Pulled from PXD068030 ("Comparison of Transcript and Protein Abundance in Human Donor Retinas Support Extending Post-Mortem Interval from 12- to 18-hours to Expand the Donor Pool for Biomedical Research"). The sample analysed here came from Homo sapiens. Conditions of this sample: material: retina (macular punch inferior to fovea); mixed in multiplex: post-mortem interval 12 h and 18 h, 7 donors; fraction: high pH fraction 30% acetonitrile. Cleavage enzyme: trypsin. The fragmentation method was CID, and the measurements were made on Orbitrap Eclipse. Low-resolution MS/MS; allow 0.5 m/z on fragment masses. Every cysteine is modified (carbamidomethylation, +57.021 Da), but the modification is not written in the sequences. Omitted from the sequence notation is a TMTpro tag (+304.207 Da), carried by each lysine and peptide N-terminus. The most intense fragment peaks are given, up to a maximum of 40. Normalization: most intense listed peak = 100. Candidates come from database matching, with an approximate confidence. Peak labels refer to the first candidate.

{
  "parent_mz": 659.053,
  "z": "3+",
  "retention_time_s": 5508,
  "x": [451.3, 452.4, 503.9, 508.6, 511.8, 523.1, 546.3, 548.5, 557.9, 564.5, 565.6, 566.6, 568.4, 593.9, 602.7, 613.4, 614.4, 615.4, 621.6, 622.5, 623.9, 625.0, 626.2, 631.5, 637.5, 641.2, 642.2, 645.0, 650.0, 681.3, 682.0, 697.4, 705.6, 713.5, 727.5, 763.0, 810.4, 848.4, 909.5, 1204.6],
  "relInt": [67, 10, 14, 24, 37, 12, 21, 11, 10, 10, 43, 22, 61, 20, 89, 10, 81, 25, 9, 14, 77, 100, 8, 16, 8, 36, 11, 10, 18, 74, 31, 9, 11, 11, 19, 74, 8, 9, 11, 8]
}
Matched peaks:
ion	m/z
y1	451.3
y2	614.4
y3	727.5
y8^2	650.0
b2	546.3
b6^2	503.9
b7^2	568.4
b8^2	625.0
b9^2	681.3
b10^2	763.0
y1 isotope	452.4
y2 isotope	615.4
Peptide: QIMSELEILYK
Estimated confidence: 0.99
PTMs: only the fixed ones
Chemical formula: C78[13C]14H153N15[15N]4O25S
Monoisotopic mass: 1974.1357 Da
Cleavages seen: 7 of 10
Protein: Dual specificity mitogen-activated protein kinase kinase 5 (MAP2K5, Q13163)
Location: 208-218
Taxon: Homo sapiens
Order not fixed by the main ion series: Q1-I2, S4-L6